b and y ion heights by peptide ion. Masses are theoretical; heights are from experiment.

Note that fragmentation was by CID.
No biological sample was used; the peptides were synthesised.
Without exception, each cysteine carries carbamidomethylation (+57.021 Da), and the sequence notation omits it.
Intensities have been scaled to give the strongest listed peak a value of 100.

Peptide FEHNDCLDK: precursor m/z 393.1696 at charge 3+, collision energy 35
131.574	2	y2 2+
147.113	22	y1
188.116	2	y3 2+
207.592	3	b3 2+
262.140	43	y2
264.614	13	b4 2+
268.131	11	y4 2+
277.118	10	b2
322.127	87	b5 2+
325.644	8	y5 2+
375.224	90	y3
382.666	14	y6 2+
402.142	11	b6 2+
414.177	21	b3
451.195	75	y7 2+
458.685	7	b7 2+
515.717	44	y8 2+
516.198	100	b8 2+
528.220	9	b4
535.254	47	y4
643.247	16	b5
650.281	11	y5
764.324	8	y6
803.278	11	b6
916.362	1	b7

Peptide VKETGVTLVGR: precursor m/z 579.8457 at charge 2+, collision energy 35
228.171	14	b2
232.140	5	y2
322.708	1	y6 2+
331.209	6	y3
357.213	15	b3
358.203	3	b7 2+
444.293	7	y4
458.261	6	b4
515.282	6	b5
530.311	38	y10 2+
545.341	23	y5
614.351	10	b6
644.409	9	y6
701.430	25	y7
715.398	4	b7
802.478	45	y8
828.483	5	b8
927.551	7	b9
931.521	100	y9
984.572	2	b10

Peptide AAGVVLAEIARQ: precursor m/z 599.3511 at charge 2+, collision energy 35
200.103	2	b3
299.171	10	b4
303.178	32	y2
374.215	24	y3
398.240	12	b5
450.269	2	y8 2+
487.299	15	y4
499.803	3	y9 2+
511.324	18	b6
526.317	63	b11 2+
528.314	4	y10 2+
563.833	5	y11 2+
582.361	21	b7
616.341	23	y5
687.378	34	y6
711.404	12	b8
800.462	32	y7
824.488	21	b9
895.525	38	b10
899.531	29	y8
1051.626	100	b11
1055.621	2	y10

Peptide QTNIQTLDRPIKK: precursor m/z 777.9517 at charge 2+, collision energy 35
344.156	4	b3
388.292	4	y3
457.241	8	b4
485.345	12	y4
549.835	4	y9 2+
585.299	8	b5
641.446	96	y5
663.399	15	y11 2+
686.347	4	b6
704.899	58	b12 2+
713.922	100	y12 2+
756.473	19	y6
869.557	12	y7
914.458	27	b8
970.604	27	y8
1070.559	12	b9
1098.663	19	y9
1211.747	4	y10
1280.696	8	b11
1408.791	8	b12

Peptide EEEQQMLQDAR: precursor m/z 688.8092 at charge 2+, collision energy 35
246.156	29	y2
259.092	6	b2
361.183	66	y3
367.187	1	y6 2+
388.135	5	b3
431.216	3	y7 2+
489.242	99	y4
495.245	13	y8 2+
516.194	17	b4
559.767	18	y9 2+
602.326	100	y5
624.288	6	y10 2+
644.252	22	b5
733.366	72	y6
775.293	20	b6
861.425	40	y7
888.377	22	b7
989.483	14	y8
1016.435	16	b8
1118.526	8	y9
1131.462	13	b9
1202.499	11	b10

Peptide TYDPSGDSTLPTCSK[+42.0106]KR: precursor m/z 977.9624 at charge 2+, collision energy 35
473.319	1	y3
560.352	1	y4
610.327	3	y10 2+
696.351	2	y12 2+
720.382	1	y5
736.278	4	b7
739.867	2	y13 2+
788.393	100	y14 2+
821.430	3	y6
845.907	8	y15 2+
918.483	41	y7
924.358	2	b9
1031.567	6	y8
1037.442	5	b10
1132.614	2	y9
1219.646	15	y10
1334.673	2	y11
1391.695	1	y12
1575.780	1	y14